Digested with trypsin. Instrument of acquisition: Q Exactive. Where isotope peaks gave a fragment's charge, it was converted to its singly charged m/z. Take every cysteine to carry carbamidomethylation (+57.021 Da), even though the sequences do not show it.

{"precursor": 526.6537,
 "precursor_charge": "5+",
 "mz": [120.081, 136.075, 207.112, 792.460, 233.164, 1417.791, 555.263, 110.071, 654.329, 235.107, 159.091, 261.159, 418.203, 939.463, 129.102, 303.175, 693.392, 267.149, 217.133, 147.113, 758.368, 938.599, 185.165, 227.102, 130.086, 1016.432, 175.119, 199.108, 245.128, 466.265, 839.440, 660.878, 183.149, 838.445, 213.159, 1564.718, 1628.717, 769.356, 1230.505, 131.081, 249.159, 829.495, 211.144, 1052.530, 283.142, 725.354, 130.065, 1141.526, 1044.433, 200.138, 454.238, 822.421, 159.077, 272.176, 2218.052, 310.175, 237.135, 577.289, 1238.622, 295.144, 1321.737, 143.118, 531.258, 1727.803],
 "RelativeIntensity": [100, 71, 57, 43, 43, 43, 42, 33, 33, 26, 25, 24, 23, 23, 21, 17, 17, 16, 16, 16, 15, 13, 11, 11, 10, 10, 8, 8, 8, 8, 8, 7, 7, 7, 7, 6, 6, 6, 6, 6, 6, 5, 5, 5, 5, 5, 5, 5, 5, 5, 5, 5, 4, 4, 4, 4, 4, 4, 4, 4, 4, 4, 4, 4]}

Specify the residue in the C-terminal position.
It is arginine (R).

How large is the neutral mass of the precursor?
Take the m/z, subtract 1.00728, multiply what remains by 5, and you get 2628.232 Da.

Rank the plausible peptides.
AYLPFYM(+15.99)HGTGHWLGLDVHDAGR, probability 98%

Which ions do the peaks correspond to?
H immonium 110.07 | F immonium 120.08 | int(GT-CO) 131.08 | Y immonium 136.08 | int(GT) 159.08 | W immonium 159.09 | y1 175.12 | int(LP-CO) 183.15 | a2 207.11 | int(LP) 211.14 | int(PF-CO) 217.13 | b2 235.11 | int(VH) 237.14 | int(PF) 245.13 | y3 303.18 | y4 418.20 | y5 555.26 | y6 654.33 | y14-H2O++ 758.37 | y7 769.36 | y9 939.46 | y10 1052.53 | y20++ 1141.53 | y11 1238.62 | y20-CH4SO 2218.05

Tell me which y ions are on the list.
y1, y3, y4, y5, y6, y7, y9, y10, y11 and y20.

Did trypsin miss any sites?
No site was missed.

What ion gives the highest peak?
m/z 120.081 is labelled F immonium, which refers to the immonium ion of phenylalanine.

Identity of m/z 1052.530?
m/z 1052.530 corresponds to y10, i.e. the last 10 residues (LGLDVHDAGR), charge 1+.